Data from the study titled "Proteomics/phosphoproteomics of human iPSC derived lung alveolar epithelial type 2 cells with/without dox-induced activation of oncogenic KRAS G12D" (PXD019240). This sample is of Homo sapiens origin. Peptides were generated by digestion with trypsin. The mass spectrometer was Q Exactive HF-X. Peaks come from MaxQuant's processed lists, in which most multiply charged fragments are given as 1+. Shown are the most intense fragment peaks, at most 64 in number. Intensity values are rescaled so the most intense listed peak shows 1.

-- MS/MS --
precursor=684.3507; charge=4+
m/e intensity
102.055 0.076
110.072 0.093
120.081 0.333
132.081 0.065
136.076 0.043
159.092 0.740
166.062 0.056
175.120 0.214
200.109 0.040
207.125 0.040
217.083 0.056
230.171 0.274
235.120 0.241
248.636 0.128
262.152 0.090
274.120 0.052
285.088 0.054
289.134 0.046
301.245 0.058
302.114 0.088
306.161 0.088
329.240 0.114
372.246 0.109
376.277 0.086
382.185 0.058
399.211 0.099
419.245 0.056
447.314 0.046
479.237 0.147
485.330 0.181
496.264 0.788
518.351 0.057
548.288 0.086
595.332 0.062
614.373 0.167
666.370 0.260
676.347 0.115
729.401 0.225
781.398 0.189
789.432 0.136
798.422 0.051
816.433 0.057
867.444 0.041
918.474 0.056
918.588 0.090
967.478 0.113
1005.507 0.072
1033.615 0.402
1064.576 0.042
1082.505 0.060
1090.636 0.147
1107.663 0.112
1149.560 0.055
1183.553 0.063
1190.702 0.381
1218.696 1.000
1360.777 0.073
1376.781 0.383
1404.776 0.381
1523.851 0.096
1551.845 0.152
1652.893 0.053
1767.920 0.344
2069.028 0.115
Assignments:
| m/z | ion |
|---|---|
| 110.07 | imm. H |
| 120.08 | imm. F |
| 159.09 | imm. W |
| 175.12 | y1+ |
| 200.11 | y3++ |
| 207.13 | PH-CO internal |
| 217.08 | TD internal |
| 230.17 | whole tag |
| 235.12 | PH internal |
| 248.64 | y4++ |
| 262.15 | y2+ |
| 274.12 | DW-CO internal |
| 301.25 | a1+ |
| 302.11 | DW internal |
| 329.24 | b1+ |
| 382.19 | y3-NH3+ |
| 399.21 | y3+ |
| 479.24 | y4-NH3+ |
| 496.26 | y4+ |
| 595.33 | y5+ |
| 666.37 | y6+ |
| 781.40 | y7+ |
| 918.59 | b4+ |
| 967.48 | y8+ |
| 1033.62 | b5+ |
| 1082.51 | y9+ |
| 1090.64 | b6+ |
| 1183.55 | y10+ |
| 1190.70 | a7+ |
| 1218.70 | b7+ |
| 1376.78 | a8+ |
| 1404.78 | b8+ |
| 1523.85 | a9+ |
| 1551.85 | b9+ |
| 1652.89 | b10+ |
| 1767.92 | b11+ |
| 2069.03 | b13+ |
Possible identities:
* [+229.1629]-VMTK[+229.1629]DGQWFTDWDAVPHSR: secure, 99%
PTMs: a TMT 6/10/11-plex tag on the N-terminus and a TMT 6/10/11-plex tag on K4
Monoisotopic mass: 2733.3739 Da
Precursor mass error: -0.1 ppm
Protein's organism: Homo sapiens